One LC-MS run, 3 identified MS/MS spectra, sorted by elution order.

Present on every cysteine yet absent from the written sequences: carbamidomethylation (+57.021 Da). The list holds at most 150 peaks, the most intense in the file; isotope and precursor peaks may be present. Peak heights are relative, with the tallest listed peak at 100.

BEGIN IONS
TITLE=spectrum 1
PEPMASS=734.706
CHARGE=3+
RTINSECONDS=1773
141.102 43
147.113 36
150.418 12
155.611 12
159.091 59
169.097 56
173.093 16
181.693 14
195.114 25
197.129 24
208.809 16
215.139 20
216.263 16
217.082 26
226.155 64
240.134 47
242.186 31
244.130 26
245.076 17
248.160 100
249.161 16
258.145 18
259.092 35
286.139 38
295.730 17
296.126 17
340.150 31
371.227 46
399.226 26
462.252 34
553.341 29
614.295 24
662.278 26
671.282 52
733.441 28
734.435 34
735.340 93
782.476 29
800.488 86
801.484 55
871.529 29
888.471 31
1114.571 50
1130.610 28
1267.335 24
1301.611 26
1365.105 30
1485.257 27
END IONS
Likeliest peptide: IKEIDTDEEEEAPKLVDTK
Confidence: 90%
Modified residues: none; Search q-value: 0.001
Assigned peaks: y1 = 147.113; y3-H2O(2+) = 173.093; b2 = 242.186; y2 = 248.160; b3 = 371.227; y4 = 462.252; y7-H2O = 782.476; y7 = 800.488; y7+i = 801.484; y8 = 871.529

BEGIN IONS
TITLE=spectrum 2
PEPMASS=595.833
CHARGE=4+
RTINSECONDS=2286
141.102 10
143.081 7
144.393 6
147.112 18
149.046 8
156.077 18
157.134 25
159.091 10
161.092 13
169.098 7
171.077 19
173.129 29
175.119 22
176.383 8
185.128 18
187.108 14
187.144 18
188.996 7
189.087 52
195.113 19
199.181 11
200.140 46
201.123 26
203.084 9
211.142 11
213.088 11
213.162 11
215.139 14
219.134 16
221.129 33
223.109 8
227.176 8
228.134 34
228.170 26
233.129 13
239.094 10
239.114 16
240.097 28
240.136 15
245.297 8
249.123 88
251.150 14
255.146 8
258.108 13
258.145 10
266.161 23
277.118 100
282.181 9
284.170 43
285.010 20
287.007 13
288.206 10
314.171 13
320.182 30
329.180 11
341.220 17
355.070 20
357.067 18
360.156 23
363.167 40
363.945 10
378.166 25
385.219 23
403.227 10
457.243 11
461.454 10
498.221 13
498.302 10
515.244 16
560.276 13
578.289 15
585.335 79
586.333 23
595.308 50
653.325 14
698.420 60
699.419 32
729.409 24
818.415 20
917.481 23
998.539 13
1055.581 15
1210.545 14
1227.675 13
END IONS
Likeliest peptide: VKALEQDSLAKEQEIISLTHK
Confidence: 90%
Modified residues: none; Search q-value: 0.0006
Assigned peaks: b3-H2O(2+) = 141.102; y1 = 147.112; b2-NH3 = 211.142; b2 = 228.170; y2-H2O = 266.161; b3-NH3 = 282.181; y2 = 284.170; y3 = 385.219; y4 = 498.302; y5 = 585.335; y5+i = 586.333; y6 = 698.420; y6+i = 699.419; b18(2+) = 998.539; b10 = 1055.581

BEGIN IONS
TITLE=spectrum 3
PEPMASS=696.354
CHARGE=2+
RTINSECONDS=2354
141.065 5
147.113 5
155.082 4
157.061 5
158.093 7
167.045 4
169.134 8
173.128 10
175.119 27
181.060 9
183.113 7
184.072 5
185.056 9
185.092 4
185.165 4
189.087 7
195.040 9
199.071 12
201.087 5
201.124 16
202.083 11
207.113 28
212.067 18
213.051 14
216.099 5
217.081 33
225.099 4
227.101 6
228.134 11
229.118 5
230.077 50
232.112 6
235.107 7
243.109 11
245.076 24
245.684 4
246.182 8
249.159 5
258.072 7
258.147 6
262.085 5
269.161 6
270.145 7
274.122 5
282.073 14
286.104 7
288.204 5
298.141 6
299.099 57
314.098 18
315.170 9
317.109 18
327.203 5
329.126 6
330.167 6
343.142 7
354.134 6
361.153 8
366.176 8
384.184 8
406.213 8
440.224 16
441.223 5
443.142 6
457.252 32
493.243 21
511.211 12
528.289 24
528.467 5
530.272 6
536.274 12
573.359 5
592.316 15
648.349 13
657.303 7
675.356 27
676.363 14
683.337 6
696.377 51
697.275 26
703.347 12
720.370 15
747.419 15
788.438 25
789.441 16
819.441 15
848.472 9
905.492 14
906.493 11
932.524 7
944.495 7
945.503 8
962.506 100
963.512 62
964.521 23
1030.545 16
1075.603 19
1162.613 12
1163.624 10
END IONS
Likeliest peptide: NDSIGGTVTCVIR
Confidence: 99%
Modified residues: only the fixed ones; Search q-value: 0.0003
Assigned peaks: y1-NH3 = 158.093; y1 = 175.119; a2 = 202.083; b2-H2O = 212.067; b2-NH3 = 213.051; GGT internal = 216.099; IGG internal = 228.134; b2 = 230.077; SIG internal = 258.147; y2 = 288.204; b3-H2O = 299.099; b3 = 317.109; VTC-H2O internal = 343.142; VTC internal = 361.153; y4-NH3 = 530.272; y5 = 648.349; y6 = 747.419; y7 = 848.472; y8 = 905.492; y8+i = 906.493; y9-H2O = 944.495; y9-H2O+i = 945.503; y9 = 962.506; y9+i = 963.512; y9+2i = 964.521; y10 = 1075.603; y11 = 1162.613; y11+i = 1163.624
Likely interfering peptide: DESELVQVSCVK (2+, m/z 696.84): y1 = 147.113; b2 = 245.076; y2 = 246.182; y3 = 406.213; y4 = 493.243; y5 = 592.316; y6 = 720.370; y7 = 819.441; y8 = 932.524

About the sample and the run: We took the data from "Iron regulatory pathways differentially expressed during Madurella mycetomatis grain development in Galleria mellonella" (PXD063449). The material is from Madurella mycetomatis. Mycelia grown 7 days in iron-deplete medium, ground in liquid nitrogen, SDS lysis, FASP tryptic digest; 250 ng peptides on Dionex RSLCnano with Q Exactive, 2 h 13 min gradient, Top15 DDA; Proteome Discoverer search. Recorded for this sample: strain: MM55; material: mycelia; treatment: iron limitation; time: 7 days; medium: iron-deplete yeast nitrogen base with glucose and glutamine, pH 6.5; extract: SDS lysate, FASP tryptic digest. The digesting enzyme was trypsin. The mass spectrometer used was Q Exactive, with HCD as the fragmentation method.